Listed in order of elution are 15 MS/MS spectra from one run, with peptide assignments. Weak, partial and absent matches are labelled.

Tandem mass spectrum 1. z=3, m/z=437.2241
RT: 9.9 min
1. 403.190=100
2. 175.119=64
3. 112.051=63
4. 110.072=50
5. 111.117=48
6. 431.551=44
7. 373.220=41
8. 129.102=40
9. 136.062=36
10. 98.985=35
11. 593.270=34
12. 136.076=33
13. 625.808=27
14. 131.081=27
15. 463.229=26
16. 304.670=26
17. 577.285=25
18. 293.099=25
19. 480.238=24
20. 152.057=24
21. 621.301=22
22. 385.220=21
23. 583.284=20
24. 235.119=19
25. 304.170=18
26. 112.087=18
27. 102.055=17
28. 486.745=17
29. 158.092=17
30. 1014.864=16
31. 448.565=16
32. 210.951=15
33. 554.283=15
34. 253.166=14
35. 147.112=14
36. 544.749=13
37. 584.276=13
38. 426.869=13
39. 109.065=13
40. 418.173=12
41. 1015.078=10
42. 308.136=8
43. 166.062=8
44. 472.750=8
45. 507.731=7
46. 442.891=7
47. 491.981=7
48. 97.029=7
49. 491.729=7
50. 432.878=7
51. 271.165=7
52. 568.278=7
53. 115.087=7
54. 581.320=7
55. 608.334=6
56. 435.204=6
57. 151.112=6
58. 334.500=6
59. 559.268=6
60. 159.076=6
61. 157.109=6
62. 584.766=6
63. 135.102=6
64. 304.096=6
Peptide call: RIDRGEGSTYR
Match probability: 99%
Other candidates: none
Bond coverage: 6 of 10
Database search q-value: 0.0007
Protein's organism: Caulobacter vibrioides
Labelled peaks: 175.119 -> y1; 583.284 -> y5; 463.229 -> y8++; 577.285 -> y10++; 385.220 -> b3; 271.165 -> b4++; 486.745 -> b9++; 568.278 -> b10++; 157.109 -> y1-H2O; 158.092 -> y1-NH3; 253.166 -> b2-NH3; 581.320 -> b5-NH3; 559.268 -> b10-H2O++; 431.551 -> p-NH3+++; 102.055 -> imm(E); 112.087 -> imm(R-NH3); 136.076 -> imm(Y)

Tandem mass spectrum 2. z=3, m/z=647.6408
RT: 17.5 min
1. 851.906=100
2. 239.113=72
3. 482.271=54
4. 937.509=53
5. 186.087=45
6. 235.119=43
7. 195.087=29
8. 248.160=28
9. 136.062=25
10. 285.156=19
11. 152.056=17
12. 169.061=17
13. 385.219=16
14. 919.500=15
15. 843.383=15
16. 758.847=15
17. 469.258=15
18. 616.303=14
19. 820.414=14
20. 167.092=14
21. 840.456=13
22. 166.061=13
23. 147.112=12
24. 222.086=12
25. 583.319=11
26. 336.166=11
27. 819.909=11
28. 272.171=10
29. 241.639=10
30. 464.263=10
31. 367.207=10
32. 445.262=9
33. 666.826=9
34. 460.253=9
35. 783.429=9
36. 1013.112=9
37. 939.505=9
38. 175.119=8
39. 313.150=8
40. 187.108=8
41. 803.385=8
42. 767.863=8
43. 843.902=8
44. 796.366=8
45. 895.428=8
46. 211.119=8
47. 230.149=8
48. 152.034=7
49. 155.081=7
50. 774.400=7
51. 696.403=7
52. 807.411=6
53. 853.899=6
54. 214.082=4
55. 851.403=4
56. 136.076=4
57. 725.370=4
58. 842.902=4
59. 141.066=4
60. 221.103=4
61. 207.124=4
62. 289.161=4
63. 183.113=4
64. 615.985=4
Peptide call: THPAWTGGNAQLM[Oxidation]DRGGR
Match probability: 50%
Other candidates: THPAW[Oxidation]TGGNAQLMDRGGR (prob. 40%)
The peaks do not settle the modification site.
Protein's organism: Caulobacter vibrioides
Labelled peaks (best match): 175.119 -> y1; 289.161 -> y3; 445.262 -> y4; 820.414 -> y7; 767.863 -> y14++; 803.385 -> y15++; 851.906 -> y16++; 239.113 -> b2; 336.166 -> b3; 819.909 -> y16-CH4SO++; 842.902 -> y16-H2O++; 221.103 -> b2-H2O; 211.119 -> a2

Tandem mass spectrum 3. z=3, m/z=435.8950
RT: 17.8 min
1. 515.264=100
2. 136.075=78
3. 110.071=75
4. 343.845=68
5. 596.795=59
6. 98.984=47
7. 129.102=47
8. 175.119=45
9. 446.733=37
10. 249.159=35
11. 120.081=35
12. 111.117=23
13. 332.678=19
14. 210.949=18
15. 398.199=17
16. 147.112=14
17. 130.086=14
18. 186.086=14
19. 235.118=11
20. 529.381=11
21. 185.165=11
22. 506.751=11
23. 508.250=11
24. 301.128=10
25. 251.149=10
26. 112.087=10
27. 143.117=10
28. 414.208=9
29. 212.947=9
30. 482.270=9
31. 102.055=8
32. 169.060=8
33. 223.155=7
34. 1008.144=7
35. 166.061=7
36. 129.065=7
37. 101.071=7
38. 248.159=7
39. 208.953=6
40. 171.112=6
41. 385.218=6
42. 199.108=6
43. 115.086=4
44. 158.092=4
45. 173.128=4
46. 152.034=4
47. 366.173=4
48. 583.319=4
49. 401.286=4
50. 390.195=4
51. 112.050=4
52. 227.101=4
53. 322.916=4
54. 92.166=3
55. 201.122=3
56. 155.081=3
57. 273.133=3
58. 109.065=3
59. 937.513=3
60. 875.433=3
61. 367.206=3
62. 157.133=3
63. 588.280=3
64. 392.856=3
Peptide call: IYHLDRGFER
Match probability: 99%
Other candidates: none
Bond coverage: 7 of 9
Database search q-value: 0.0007
Protein's organism: Caulobacter vibrioides
Labelled peaks: 175.119 -> y1; 508.250 -> y4; 332.678 -> y5++; 390.195 -> y6++; 446.733 -> y7++; 515.264 -> y8++; 343.845 -> y8+++; 596.795 -> y9++; 398.199 -> y9+++; 414.208 -> b3; 158.092 -> y1-NH3; 875.433 -> y7-NH3; 506.751 -> y8-NH3++; 588.280 -> y9-NH3++; 249.159 -> a2; 223.155 -> int(HL-CO); 251.149 -> int(HL); 273.133 -> int(YH-CO); 301.128 -> int(YH); 366.173 -> int(HLD); 385.218 -> int(LDR); 102.055 -> imm(E); 110.071 -> imm(H); 112.087 -> imm(R-NH3); 120.081 -> imm(F); 136.075 -> imm(Y)

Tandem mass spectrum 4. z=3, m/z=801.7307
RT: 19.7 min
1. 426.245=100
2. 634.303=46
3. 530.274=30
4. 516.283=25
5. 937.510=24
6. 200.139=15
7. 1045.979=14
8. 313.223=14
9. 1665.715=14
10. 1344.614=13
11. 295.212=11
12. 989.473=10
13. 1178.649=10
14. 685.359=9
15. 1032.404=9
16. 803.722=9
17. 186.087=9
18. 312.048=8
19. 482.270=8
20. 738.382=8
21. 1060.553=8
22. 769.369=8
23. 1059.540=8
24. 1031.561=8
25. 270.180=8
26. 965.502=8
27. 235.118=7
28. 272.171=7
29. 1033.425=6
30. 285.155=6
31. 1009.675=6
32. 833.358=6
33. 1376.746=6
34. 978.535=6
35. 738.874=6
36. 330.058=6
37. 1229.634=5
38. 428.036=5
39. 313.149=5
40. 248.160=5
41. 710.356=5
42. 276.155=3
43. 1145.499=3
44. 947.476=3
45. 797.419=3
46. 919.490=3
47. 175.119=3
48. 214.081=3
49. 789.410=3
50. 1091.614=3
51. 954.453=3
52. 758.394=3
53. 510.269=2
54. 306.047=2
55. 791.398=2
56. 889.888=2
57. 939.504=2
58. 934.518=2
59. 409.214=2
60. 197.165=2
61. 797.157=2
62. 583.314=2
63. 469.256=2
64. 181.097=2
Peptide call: AKLPSPEDIYDDPRHGADPGPR
Match probability: 90%
Other candidates: none
Bond coverage: 6 of 21
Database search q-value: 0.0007
Protein's organism: Caulobacter vibrioides
Labelled peaks: 175.119 -> y1; 272.171 -> y2; 426.245 -> y4; 1059.540 -> y10; 530.274 -> y10++; 1045.979 -> y19++; 200.139 -> b2; 313.223 -> b3; 989.473 -> b18++; 409.214 -> y4-NH3; 295.212 -> b3-H2O; 634.303 -> int(PRHGAD)

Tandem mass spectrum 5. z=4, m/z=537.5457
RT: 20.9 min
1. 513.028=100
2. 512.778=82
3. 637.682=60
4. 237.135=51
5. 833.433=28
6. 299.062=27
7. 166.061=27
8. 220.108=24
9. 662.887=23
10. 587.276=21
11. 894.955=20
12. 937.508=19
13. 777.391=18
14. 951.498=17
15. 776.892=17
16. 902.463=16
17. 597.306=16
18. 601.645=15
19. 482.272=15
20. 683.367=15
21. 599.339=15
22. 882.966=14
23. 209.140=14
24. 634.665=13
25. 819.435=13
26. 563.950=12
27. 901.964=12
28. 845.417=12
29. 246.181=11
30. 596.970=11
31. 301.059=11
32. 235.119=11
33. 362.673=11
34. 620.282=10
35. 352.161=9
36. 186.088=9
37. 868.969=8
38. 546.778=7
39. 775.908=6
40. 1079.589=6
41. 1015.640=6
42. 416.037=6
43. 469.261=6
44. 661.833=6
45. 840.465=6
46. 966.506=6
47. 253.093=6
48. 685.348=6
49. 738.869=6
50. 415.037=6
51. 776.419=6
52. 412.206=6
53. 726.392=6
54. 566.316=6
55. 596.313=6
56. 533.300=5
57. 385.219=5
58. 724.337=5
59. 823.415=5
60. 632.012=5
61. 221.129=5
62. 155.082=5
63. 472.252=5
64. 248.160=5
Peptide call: VHDVTRDPNGVERELALVK
Match probability: 90%
Other candidates: none
Bond coverage: 7 of 18
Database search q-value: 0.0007
Protein's organism: Caulobacter vibrioides
Labelled peaks: 246.181 -> y2; 662.887 -> y12++; 566.316 -> y15+++; 599.339 -> y16+++; 637.682 -> y17+++; 683.367 -> y18+++; 512.778 -> y18++++; 237.135 -> b2; 352.161 -> b3; 412.206 -> b7++; 894.955 -> b16++; 596.970 -> b16+++; 951.498 -> b17++; 634.665 -> b17+++; 840.465 -> y15-NH3++; 209.140 -> a2; 385.219 -> int(VER); 472.252 -> int(DVTR); 513.028 -> y18++++ isotope; 597.306 -> b16+++ isotope

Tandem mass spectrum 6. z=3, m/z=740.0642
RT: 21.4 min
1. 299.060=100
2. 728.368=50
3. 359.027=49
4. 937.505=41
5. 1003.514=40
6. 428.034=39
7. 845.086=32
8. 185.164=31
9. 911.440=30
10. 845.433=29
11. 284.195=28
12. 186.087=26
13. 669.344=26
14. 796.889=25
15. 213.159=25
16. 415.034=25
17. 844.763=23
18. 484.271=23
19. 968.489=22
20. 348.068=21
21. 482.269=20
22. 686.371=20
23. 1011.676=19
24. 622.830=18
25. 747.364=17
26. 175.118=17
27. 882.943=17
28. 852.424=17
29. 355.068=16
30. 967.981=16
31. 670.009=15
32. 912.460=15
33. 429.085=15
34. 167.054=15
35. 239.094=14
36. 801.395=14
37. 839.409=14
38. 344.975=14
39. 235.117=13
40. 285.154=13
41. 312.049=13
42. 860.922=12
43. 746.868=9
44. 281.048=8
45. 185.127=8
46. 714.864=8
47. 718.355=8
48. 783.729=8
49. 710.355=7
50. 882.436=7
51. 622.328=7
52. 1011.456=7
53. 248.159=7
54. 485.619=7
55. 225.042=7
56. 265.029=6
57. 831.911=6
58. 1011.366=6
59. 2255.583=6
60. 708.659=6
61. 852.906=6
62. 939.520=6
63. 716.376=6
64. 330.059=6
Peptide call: VIALTQHPDFEPTNPNRLR
Match probability: 99%
Other candidates: none
Bond coverage: 9 of 18
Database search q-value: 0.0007
Protein's organism: Caulobacter vibrioides
Labelled peaks: 175.118 -> y1; 484.271 -> y8++; 622.328 -> y10++; 728.368 -> y12++; 796.889 -> y13++; 860.922 -> y14++; 911.440 -> y15++; 967.981 -> y16++; 1003.514 -> y17++; 669.344 -> y17+++; 213.159 -> b2; 284.195 -> b3; 852.424 -> y14-NH3++; 716.376 -> b13-H2O++; 185.164 -> a2; 968.489 -> y16++ isotope

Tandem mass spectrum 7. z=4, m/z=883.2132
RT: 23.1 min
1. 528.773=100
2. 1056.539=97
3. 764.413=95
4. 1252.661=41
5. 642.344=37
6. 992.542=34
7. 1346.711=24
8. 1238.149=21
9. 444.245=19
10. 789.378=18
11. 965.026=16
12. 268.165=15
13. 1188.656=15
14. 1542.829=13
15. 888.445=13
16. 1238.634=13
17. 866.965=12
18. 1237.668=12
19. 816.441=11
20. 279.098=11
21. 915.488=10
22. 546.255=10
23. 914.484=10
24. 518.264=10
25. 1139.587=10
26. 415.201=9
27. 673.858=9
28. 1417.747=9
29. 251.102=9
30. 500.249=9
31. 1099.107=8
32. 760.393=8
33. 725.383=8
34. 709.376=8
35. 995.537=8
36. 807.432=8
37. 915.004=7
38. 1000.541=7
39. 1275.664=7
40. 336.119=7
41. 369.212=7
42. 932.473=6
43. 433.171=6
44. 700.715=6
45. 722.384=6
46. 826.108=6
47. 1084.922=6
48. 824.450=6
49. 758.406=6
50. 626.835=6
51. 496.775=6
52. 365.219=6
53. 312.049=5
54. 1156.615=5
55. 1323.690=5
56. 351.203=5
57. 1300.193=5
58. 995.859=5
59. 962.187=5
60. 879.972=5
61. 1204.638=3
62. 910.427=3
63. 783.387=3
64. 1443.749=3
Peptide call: YDGPITTLAPEAEREKPPAVAAPVPAVM[Oxidation]PTPAEK
Match probability: 90%
Other candidates: none
Bond coverage: 14 of 33
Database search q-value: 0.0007
Protein's organism: Caulobacter vibrioides
Labelled peaks: 444.245 -> y4; 642.344 -> y6; 789.378 -> y7; 888.445 -> y8; 1056.539 -> y10; 528.773 -> y10++; 1252.661 -> y12; 626.835 -> y12++; 1323.690 -> y13; 879.972 -> y18++; 995.537 -> y29+++; 279.098 -> b2; 336.119 -> b3; 433.171 -> b4; 546.255 -> b5; 932.473 -> b9; 1139.587 -> b22++; 914.484 -> b27+++; 995.859 -> b29+++; 725.383 -> y7-CH4SO; 824.450 -> y8-CH4SO; 992.542 -> y10-CH4SO; 496.775 -> y10-CH4SO++; 1188.656 -> y12-CH4SO; 251.102 -> a2; 518.264 -> a5; 268.165 -> int(GPI); 365.219 -> int(PPAV); 369.212 -> int(GPIT); 415.201 -> int(PAVM[Oxidation])

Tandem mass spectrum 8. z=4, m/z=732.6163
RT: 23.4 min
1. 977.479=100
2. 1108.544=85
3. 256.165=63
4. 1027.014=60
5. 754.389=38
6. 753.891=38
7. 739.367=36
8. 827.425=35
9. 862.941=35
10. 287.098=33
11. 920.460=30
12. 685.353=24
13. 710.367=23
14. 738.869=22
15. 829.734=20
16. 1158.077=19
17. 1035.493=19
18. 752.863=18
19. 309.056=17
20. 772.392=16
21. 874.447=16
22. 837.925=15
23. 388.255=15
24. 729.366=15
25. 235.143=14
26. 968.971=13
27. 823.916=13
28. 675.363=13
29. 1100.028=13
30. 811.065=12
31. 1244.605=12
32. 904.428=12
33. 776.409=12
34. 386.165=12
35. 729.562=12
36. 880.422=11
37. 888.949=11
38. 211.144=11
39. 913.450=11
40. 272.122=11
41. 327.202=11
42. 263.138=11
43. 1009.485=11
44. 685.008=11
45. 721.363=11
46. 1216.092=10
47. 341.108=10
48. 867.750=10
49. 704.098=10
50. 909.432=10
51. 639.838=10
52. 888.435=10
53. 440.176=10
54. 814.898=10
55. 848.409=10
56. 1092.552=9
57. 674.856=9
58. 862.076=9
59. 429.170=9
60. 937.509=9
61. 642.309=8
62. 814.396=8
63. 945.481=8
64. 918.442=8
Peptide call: ALAANGDVYVNDAFSAAHRAHASTEGLAK
Match probability: 99%
Other candidates: none
Bond coverage: 15 of 28
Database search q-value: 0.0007
Protein's organism: Caulobacter vibrioides
Labelled peaks: 388.255 -> y4; 776.409 -> y8; 674.856 -> y13++; 710.367 -> y14++; 753.891 -> y15++; 827.425 -> y16++; 862.941 -> y17++; 920.460 -> y18++; 977.479 -> y19++; 1027.014 -> y20++; 685.008 -> y20+++; 1108.544 -> y21++; 739.367 -> y21+++; 1158.077 -> y22++; 772.392 -> y22+++; 829.734 -> y24+++; 867.750 -> y25+++; 256.165 -> b3; 327.202 -> b4; 968.971 -> y19-NH3++; 1100.028 -> y21-NH3++; 235.143 -> int(VY-CO); 263.138 -> int(VY); 272.122 -> int(GDV); 287.098 -> int(NGD); 386.165 -> int(NGDV); 675.363 -> y13++ isotope; 754.389 -> y15++ isotope

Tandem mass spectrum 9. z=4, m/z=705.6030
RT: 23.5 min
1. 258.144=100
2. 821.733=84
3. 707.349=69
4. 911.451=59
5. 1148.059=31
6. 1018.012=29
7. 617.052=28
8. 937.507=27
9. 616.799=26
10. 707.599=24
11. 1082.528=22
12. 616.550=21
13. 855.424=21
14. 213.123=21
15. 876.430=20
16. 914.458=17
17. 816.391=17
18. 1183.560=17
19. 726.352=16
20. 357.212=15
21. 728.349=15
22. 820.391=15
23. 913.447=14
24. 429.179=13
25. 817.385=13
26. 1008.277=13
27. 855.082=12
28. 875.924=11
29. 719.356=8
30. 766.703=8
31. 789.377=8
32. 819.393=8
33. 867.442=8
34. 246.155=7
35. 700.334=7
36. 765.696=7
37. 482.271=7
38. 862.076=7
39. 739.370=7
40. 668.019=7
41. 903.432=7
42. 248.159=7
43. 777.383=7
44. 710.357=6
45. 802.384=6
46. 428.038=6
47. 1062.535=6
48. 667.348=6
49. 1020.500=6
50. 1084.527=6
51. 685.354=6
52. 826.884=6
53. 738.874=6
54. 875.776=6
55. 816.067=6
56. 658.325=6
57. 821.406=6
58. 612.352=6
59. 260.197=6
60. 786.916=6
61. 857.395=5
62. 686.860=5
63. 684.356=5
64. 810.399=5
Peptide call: SAVVPAMENVALWHERDISHSSVER
Match probability: 99%
Other candidates: none
Bond coverage: 12 of 24
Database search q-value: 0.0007
Protein's organism: Caulobacter vibrioides
Labelled peaks: 914.458 -> y8; 726.352 -> y12++; 819.393 -> y13++; 875.924 -> y14++; 911.451 -> y15++; 1018.012 -> y17++; 1082.528 -> y18++; 1148.059 -> y19++; 765.696 -> y19+++; 1183.560 -> y20++; 789.377 -> y20+++; 821.733 -> y21+++; 258.144 -> b3; 357.212 -> b4; 777.383 -> b21+++; 810.399 -> y13-H2O++; 429.179 -> int(PAME); 876.430 -> y14++ isotope

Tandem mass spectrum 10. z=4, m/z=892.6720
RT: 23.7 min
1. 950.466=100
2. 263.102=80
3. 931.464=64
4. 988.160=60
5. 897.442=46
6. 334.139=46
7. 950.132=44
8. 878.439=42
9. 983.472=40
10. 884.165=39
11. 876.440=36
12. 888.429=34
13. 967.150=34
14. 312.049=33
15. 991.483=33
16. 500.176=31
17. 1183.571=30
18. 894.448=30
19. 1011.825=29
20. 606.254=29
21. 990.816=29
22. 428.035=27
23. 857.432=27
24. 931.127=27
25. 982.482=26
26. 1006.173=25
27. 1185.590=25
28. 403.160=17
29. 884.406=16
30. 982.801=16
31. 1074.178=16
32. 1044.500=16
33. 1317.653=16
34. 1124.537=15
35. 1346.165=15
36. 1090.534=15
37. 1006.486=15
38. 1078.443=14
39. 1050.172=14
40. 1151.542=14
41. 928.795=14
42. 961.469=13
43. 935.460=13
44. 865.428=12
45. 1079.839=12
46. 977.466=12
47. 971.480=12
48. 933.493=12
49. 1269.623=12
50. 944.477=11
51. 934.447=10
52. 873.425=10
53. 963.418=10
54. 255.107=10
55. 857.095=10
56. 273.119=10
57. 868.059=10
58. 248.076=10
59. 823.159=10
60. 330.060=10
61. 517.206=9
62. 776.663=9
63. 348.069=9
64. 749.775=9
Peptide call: FDASNANGTGPGLWDVVGRKPAAHADFNYSTGM[Oxidation]K
Match probability: 90%
Other candidates: none
Bond coverage: 13 of 33
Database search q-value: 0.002
Protein's organism: Caulobacter vibrioides
Labelled peaks: 963.418 -> y8; 1078.443 -> y9; 983.472 -> y18++; 1090.534 -> y20++; 1183.571 -> y21++; 878.439 -> y24+++; 897.442 -> y25+++; 931.127 -> y26+++; 950.132 -> y27+++; 988.160 -> y28+++; 1011.825 -> y29+++; 263.102 -> b2; 334.139 -> b3; 606.254 -> b6; 403.160 -> b4-H2O; 517.206 -> b5-H2O; 888.429 -> p-NH3++++; 255.107 -> int(ASN-H2O); 273.119 -> int(ASN); 931.464 -> y26+++ isotope; 950.466 -> y27+++ isotope

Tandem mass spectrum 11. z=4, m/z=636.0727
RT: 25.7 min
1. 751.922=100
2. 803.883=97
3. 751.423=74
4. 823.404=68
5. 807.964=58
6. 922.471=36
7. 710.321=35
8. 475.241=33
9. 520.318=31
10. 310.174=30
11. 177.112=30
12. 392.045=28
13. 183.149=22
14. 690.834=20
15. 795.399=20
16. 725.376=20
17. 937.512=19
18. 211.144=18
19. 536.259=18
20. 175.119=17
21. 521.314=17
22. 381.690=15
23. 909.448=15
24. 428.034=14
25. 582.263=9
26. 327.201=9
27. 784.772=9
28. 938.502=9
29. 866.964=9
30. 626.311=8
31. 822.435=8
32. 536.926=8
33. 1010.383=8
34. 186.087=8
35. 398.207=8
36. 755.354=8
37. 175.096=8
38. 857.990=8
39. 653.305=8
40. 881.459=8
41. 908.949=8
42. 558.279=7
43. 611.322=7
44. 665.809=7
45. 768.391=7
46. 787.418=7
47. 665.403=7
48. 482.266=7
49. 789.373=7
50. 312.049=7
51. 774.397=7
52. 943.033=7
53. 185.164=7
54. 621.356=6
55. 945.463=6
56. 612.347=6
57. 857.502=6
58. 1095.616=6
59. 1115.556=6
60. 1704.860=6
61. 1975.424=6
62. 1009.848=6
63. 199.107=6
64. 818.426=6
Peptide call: VGIGVSPDPLPEEGLFTRSDHYR
Match probability: 90%
Other candidates: none
Bond coverage: 9 of 22
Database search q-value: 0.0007
Protein's organism: Caulobacter vibrioides
Labelled peaks: 175.119 -> y1; 475.241 -> y3; 626.311 -> y10++; 690.834 -> y11++; 755.354 -> y12++; 803.883 -> y13++; 536.259 -> y13+++; 908.949 -> y15++; 327.201 -> b4; 725.376 -> b8; 822.435 -> b9; 909.448 -> y15++ isotope

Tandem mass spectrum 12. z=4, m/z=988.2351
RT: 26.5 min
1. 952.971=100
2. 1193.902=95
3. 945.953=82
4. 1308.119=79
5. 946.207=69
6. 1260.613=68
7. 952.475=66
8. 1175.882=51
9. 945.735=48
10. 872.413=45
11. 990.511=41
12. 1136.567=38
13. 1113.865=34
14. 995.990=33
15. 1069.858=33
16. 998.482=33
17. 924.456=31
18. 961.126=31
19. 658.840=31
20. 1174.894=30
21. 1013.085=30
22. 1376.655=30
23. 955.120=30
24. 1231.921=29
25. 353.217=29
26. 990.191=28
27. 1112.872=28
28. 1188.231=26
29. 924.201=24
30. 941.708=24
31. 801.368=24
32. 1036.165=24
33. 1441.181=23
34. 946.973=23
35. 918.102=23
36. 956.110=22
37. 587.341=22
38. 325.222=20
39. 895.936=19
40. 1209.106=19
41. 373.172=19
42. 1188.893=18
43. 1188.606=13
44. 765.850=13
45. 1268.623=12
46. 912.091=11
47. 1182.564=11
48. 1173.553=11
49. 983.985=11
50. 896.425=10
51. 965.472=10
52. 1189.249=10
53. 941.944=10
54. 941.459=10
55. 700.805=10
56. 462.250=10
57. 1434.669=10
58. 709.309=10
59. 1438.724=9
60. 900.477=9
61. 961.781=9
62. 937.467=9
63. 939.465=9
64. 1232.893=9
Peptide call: AVSLGDAETLIQHPASMTHSPYTPEERAAAGIGEGMVR
Match probability: 90%
Other candidates: none
Bond coverage: 15 of 37
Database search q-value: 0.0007
Protein's organism: Caulobacter vibrioides
Labelled peaks: 462.250 -> y4; 658.840 -> y13++; 952.475 -> y18++; 995.990 -> y19++; 1308.119 -> y25++; 872.413 -> y25+++; 1376.655 -> y26++; 918.102 -> y26+++; 998.482 -> y28+++; 1036.165 -> y29+++; 1069.858 -> y30+++; 1112.872 -> y31+++; 1136.567 -> y32+++; 1174.894 -> y33+++; 1193.902 -> y34+++; 1260.613 -> y36+++; 1182.564 -> b35+++; 353.217 -> b4-H2O; 939.465 -> b10-H2O; 983.985 -> p-NH3++++; 373.172 -> int(SLGD); 952.971 -> y18++ isotope

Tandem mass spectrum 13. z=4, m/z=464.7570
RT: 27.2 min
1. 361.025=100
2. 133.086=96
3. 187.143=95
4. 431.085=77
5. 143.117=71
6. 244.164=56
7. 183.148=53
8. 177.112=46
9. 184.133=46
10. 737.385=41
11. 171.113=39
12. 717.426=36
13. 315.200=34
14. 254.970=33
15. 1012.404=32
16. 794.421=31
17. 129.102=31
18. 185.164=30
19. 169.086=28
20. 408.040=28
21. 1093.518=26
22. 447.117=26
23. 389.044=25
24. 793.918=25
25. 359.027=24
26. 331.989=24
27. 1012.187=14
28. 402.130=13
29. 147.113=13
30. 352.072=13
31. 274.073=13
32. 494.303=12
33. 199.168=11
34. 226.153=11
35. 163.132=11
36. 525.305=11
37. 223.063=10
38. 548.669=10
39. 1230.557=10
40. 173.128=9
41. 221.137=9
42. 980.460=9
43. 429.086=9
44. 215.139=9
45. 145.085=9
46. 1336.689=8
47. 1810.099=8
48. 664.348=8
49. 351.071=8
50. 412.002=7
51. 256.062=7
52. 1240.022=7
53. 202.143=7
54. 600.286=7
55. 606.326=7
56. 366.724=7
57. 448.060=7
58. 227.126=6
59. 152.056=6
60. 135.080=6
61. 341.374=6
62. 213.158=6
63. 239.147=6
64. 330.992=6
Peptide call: VAVLFDRFEGLDLHPK
Match probability: 90%
Other candidates: none
Bond coverage: 7 of 15
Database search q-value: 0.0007
Protein's organism: Caulobacter vibrioides
Labelled peaks: 147.113 -> y1; 244.164 -> y2; 494.303 -> y4; 606.326 -> y10++; 737.385 -> y12++; 793.918 -> y13++; 171.113 -> b2; 129.102 -> y1-H2O; 226.153 -> y2-H2O; 239.147 -> y4-NH3++; 143.117 -> a2; 794.421 -> y13++ isotope

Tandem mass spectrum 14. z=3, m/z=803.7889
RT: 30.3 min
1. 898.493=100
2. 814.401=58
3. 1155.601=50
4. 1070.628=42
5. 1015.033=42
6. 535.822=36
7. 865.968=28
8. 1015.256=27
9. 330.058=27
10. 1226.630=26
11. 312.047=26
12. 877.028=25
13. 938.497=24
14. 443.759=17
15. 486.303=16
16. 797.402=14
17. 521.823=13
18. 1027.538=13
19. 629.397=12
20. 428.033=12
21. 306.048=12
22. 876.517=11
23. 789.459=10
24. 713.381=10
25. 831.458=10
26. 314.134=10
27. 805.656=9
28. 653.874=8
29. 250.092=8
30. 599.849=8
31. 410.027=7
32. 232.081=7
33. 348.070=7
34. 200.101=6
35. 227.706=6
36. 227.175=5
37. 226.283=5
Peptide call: IGPHILTGPIAIAGAEPGDILEVR
Match probability: 90%
Other candidates: none
Bond coverage: 8 of 23
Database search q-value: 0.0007
Protein's organism: Caulobacter vibrioides
Labelled peaks: 629.397 -> y5; 898.493 -> y8; 1027.538 -> y9; 1155.601 -> y11; 1226.630 -> y12; 789.459 -> b8; 443.759 -> b9++; 1070.628 -> b11; 535.822 -> b11++; 200.101 -> int(AGA); 227.175 -> int(IL)

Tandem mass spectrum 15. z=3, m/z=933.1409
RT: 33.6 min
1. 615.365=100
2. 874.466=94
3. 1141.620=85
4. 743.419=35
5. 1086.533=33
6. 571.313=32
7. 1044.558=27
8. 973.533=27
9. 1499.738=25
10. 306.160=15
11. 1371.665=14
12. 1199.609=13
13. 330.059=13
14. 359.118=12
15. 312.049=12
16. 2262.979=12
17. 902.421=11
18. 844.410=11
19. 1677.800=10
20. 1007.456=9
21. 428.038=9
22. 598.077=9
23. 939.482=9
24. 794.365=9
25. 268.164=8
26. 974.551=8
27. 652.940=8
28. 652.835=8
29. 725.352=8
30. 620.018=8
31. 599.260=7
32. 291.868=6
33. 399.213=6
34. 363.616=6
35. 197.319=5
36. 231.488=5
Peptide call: ALADSGDLTLELVGADDPAVMQPLVMR
Match probability: 90%
Other candidates: none
Bond coverage: 12 of 26
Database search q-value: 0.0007
Protein's organism: Caulobacter vibrioides
Labelled peaks: 306.160 -> y2; 615.365 -> y5; 743.419 -> y6; 874.466 -> y7; 973.533 -> y8; 1044.558 -> y9; 1141.620 -> y10; 571.313 -> y10++; 1371.665 -> y12; 1499.738 -> y14; 844.410 -> b9; 1086.533 -> b11; 1199.609 -> b12; 725.352 -> b8-H2O; 939.482 -> b10-H2O; 268.164 -> int(PAV); 359.118 -> int(GADD)

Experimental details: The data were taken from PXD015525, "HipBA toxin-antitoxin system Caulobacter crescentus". The material is from Caulobacter vibrioides NA1000. The study examines three hipBA toxin-antitoxin modules in Caulobacter crescentus and their role in antibiotic persistence and phosphorylation of aminoacyl-tRNA synthetases. These runs are an initial phosphoproteome of unstressed wild-type NA1000 in exponential growth, analysed as strong cation exchange fractions enriched for phosphopeptides. Sample conditions: strain: NA1000; material: cells; genotype: wild type; time: exponential phase; medium: PYE; extract: SCX fraction, IMAC phosphopeptide enrichment. Enzyme: trypsin. Which instrument and fragmentation? Q Exactive and HCD.